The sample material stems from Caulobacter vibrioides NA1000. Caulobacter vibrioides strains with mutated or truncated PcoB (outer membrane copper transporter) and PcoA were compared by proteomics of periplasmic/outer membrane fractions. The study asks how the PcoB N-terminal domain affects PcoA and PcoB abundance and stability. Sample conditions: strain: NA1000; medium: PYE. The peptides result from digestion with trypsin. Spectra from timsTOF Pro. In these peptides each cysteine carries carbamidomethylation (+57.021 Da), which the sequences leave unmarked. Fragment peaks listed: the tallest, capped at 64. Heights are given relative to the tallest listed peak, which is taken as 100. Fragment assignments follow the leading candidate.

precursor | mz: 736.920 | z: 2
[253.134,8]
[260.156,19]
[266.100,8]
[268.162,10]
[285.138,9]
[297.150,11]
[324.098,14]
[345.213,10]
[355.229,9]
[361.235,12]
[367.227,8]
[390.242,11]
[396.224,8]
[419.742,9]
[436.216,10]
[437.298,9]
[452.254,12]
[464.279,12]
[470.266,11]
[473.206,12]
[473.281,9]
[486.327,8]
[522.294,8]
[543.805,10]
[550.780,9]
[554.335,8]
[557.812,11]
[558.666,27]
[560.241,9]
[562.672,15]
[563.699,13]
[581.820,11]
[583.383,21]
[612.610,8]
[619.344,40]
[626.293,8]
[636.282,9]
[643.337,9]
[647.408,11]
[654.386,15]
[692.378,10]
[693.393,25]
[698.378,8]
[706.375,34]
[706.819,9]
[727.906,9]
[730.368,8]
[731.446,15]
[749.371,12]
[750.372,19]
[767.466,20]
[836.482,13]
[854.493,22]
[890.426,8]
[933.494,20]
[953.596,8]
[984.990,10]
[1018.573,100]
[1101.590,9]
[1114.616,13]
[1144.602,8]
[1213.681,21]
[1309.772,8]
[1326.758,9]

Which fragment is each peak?
  260.156 y2 +IQ
  522.294 y4 +YV
  619.344 y5 +P
  706.375 y6 +S
  654.386 b7
  767.466 b8 +I
  854.493 b9 +S
  1114.616 b11 +PY
  1213.681 b12 +V
  1326.758 b13 +I
  367.227 b4-H2O
  464.279 b5-H2O
  836.482 b9-H2O
  727.906 p-H2O^2+

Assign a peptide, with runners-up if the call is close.
LGLTPATISPYVIQ
Conf.: 99%

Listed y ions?
y2, y4, y5 and y6.

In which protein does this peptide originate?
Methylglutaconyl-CoA hydratase (CCNA_02251, A0A0H3CA75), residues 156 to 169.

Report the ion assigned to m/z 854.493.
The ion b9 gives the peak at m/z 854.493; it corresponds to the first 9 residues (LGLTPATIS), charge 1+.

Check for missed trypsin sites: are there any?
Missed cleavages: none.